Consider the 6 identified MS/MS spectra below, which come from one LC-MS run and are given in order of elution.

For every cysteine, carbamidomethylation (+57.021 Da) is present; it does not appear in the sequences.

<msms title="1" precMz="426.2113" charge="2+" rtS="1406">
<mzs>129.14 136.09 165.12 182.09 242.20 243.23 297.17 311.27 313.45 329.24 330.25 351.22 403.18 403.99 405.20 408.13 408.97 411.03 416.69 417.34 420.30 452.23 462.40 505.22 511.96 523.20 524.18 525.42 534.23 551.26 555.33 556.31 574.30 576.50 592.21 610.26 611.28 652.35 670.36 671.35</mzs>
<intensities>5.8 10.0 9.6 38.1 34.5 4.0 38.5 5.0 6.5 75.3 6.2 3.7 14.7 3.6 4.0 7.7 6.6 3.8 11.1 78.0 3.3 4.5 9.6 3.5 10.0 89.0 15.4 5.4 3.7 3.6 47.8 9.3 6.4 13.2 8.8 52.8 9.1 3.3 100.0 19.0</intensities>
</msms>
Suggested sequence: KLSPEDY
P(correct): 0.98
Could also be: none found
Error: +0.9 ppm | Explained intensity: 82% | Bonds covered: 4 of 6 | Measured neutral mass: 850.408 Da
Fragment annotation: 136.09 immonium Y | 165.12 y1-NH3+ | 182.09 y1+ | 242.20 b2+ | 297.17 y2+ | 311.27 b3-H2O+ | 329.24 b3+ | 417.34 prec-H2O++ | 505.22 y4-H2O+ | 523.20 y4+ | 524.18 y4+ 13C | 555.33 b5+ | 556.31 b5+ 13C | 592.21 y5-H2O+ | 610.26 y5+ | 611.28 y5+ 13C | 652.35 b6-H2O+ | 670.36 b6+ | 671.35 b6+ 13C

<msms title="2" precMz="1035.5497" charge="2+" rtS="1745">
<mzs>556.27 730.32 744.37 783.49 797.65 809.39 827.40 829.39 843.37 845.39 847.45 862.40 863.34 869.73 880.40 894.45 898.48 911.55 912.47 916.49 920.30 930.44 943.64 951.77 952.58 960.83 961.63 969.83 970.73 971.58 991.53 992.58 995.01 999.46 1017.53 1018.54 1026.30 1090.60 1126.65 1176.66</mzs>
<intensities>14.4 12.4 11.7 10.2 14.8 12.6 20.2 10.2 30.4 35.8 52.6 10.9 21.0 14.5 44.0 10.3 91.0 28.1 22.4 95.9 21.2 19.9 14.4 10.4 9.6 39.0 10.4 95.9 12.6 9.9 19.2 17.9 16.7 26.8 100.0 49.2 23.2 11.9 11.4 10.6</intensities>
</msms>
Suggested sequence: KPTLSQQQKSPEQQETVL with an M+1 precursor
P(correct): 0.90
Could also be: none found
Explained intensity: 19% | Bonds covered: 4 of 17 | Measured neutral mass: 2069.085 Da (M+1 peak)
Fragment annotation: 783.49 b7+ | 829.39 y7-NH3+ | 894.45 b8-NH3+ | 911.55 b8+ | 943.64 y8+ | 969.83 b17++ | 1026.30 prec-H2O++ | 1126.65 b10+

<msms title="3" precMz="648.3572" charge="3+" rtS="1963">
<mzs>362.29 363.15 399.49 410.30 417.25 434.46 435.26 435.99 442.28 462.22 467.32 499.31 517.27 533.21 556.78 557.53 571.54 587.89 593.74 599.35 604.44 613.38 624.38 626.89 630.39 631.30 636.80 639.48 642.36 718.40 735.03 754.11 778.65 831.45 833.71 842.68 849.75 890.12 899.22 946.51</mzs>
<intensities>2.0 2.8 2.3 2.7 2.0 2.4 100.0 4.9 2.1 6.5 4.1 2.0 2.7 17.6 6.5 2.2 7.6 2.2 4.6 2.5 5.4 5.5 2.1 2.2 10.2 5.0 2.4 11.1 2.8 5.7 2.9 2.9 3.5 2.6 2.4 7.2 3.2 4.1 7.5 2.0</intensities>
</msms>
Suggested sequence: AREGAKVIATDINESKLQ
P(correct): 0.99
Could also be: none found
Error: +0.7 ppm | Explained intensity: 13% | Bonds covered: 6 of 17 | Measured neutral mass: 1942.050 Da
Fragment annotation: 467.32 b5-H2O+ | 499.31 b10++ | 718.40 y6+ | 735.03 b14++ | 831.45 y7+ | 842.68 b16++ | 899.22 b17++ | 946.51 y8+

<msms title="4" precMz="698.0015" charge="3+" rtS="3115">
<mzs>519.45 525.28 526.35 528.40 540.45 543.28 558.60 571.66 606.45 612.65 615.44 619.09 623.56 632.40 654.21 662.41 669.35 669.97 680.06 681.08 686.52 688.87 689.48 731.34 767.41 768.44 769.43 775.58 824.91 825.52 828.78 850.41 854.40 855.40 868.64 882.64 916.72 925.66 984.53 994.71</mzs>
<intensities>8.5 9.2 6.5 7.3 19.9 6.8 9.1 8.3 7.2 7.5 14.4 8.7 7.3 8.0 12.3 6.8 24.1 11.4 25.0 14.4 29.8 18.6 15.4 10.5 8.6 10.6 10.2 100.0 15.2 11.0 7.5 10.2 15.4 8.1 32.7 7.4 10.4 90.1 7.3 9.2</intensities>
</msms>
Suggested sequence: NQNSVPDIHGVEAPAREGAM
P(correct): 0.90
Could also be: none found
Error: +1.1 ppm | Explained intensity: 47% | Bonds covered: 7 of 19 | Measured neutral mass: 2090.983 Da
Fragment annotation: 525.28 b5-H2O+ | 543.28 b5+ | 612.65 y12++ | 669.35 y13++ | 731.34 y7+ | 775.58 y15++ | 824.91 y16++ | 850.41 b8-H2O+ | 868.64 y17++ | 925.66 y18++

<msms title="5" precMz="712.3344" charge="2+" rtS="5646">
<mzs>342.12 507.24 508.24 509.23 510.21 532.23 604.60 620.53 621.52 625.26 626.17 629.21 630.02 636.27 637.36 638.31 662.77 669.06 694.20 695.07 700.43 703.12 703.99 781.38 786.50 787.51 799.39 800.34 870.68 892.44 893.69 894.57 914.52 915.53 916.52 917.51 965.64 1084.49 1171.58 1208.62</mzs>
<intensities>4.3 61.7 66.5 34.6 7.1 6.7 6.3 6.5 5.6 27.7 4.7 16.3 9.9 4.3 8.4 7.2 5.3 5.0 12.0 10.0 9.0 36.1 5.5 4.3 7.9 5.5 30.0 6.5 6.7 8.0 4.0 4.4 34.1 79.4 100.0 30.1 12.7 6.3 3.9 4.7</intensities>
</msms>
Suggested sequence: TVSEDPAVGN[Deamidated]ISSF
P(correct): 0.85
Could also be: none found
Error: +2.0 ppm | Explained intensity: 22% | Bonds covered: 6 of 13 | Measured neutral mass: 1422.654 Da
Fragment annotation: 532.23 b5+ | 625.26 y6+ | 626.17 y6+ 13C | 629.21 b6+ | 700.43 b7+ | 703.12 prec-H2O++ | 781.38 b8-H2O+ | 799.39 b8+ | 800.34 b8+ 13C | 892.44 y9+ | 1084.49 b11+ | 1171.58 b12+

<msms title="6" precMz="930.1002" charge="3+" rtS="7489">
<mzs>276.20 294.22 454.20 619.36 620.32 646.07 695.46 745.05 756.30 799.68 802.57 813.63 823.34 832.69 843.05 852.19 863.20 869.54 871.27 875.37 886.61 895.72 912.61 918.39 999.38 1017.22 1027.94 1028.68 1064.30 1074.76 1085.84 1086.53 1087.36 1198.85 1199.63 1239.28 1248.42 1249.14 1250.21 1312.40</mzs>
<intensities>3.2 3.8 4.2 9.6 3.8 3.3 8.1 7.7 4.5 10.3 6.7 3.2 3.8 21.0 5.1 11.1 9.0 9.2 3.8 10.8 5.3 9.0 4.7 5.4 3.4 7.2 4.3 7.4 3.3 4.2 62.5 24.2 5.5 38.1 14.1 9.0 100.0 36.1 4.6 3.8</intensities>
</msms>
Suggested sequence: M[Oxidation]ISRTPEVTCVVVDVSQDDPEVQF plus a sodium ion in place of a proton (+21.982 Da), site not determined
P(correct): 0.90
Could also be: none found
Measured neutral mass: 2787.279 Da
Fragment annotation: 276.20 y2-H2O+ | 294.22 y2+ | 619.36 y5+ | 620.32 y5+ 13C | 646.07 b11++ | 695.46 b12++ | 745.05 b13++ | 756.30 y6+ | 802.57 b14++ | 843.05 b15-H2O++ | 852.19 b15++ | 871.27 y7+ | 886.61 b16-H2O++ | 895.72 b16++ | 912.61 b8-H2O+ | 999.38 y8+ | 1017.22 b18++ | 1085.84 b19++ | 1086.53 y9+ | 1087.36 y9+ 13C | 1198.85 b21++ | 1239.28 b22-H2O++ | 1248.42 b22++

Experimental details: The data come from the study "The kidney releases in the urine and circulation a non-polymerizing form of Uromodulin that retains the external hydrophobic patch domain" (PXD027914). The biological source of the sample is Homo sapiens. Sample conditions: method: Orbitrap Fusion Lumos, chymotrypsin digest, CID. Proteins were subjected to digestion with chymotrypsin. Fragmentation used: CID. Fragment tolerance: 0.5 m/z.